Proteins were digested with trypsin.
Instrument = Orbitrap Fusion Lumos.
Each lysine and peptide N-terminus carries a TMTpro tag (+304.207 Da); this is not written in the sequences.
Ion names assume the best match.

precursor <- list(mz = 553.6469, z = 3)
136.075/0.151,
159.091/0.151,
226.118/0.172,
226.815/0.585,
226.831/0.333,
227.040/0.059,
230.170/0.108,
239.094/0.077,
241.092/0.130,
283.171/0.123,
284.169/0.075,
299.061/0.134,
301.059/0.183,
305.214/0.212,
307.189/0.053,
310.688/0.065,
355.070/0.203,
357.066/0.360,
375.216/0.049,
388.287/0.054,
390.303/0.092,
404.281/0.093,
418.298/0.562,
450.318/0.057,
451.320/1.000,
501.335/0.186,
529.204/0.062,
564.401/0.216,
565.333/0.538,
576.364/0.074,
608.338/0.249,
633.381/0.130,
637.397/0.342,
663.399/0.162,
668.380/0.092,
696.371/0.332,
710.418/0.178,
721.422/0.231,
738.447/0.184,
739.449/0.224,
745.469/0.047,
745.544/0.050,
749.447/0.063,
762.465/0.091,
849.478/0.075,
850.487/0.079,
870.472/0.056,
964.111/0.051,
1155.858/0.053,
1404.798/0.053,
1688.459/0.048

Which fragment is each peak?
immonium W (159.091) | internal PQ (226.118) | tag ion (305.214) | y2-NH3^2 (310.688) | a1 (390.303) | b1 (418.298) | y1 (451.320) | b2-CH4SO (501.335) | b2 (565.333) | y2 (637.397) | a3 (668.380) | b3 (696.371) | y3-NH3 (721.422) | y3 (738.447) | y4-NH3 (849.478) | y4-NH3+i (850.487)

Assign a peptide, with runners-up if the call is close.
IM(+15.99)MPQTWK, secure, 99%

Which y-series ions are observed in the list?
y1, y2 and y3.

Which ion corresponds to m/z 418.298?
m/z 418.298 is assigned as b1, that is, the first residue (I), charge 1+.